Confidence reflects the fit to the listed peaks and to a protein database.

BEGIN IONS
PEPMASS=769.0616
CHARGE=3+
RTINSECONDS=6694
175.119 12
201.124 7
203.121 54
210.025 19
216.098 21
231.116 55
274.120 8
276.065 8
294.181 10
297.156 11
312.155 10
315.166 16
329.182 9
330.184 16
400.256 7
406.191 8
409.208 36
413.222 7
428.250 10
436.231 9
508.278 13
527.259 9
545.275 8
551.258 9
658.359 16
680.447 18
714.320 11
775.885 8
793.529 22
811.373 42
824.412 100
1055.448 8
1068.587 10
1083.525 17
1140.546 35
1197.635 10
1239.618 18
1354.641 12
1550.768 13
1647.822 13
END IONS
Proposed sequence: MVVTNIPPVDVGPETHAEMIR (99%)
Chemical formula: C100H165N27O31S2
Calculated mass: 2304.1606 Da
Share of listed intensity explained: 73%
Bonds covered: 10 of 20
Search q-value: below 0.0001
Protein: Pentacotripeptide-repeat region of PRORP domain-containing protein (LtaPh_1616300, A0A640KE88)
Protein positions: 194-214
Species: Leishmania tarentolae
Order taken from the database: M1-V2, T4-N5, P8-V9, P13-I20
Fragment assignments: y15^2+ at 824.412 | b2 at 231.116 | a2 at 203.121 | internal-PPVD at 409.208 | y10 at 1140.546 | internal-TN at 216.098 | y11 at 1239.618 | y9 at 1083.525 | internal-VTN at 315.166 | b6 at 658.359 | b3 at 330.184 | y14 at 1550.768 | internal-PPVDV at 508.278 | y15 at 1647.822 | y1 at 175.119 | y12 at 1354.641 | internal-VTN-H2O at 297.156 | internal-PVD at 312.155 | internal-PPV at 294.181 | internal-VTNI at 428.250 | internal-TNI at 329.182 | y14^2+ at 775.885 | b5 at 545.275 | internal-VT at 201.124 | b4-H2O at 413.222

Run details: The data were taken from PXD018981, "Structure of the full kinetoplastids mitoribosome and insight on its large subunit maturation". The study covers Leishmania tarentolae and Trypanosoma cruzi cruzi. The protease used was trypsin. Recorded with HCD fragmentation (instrument: Q Exactive).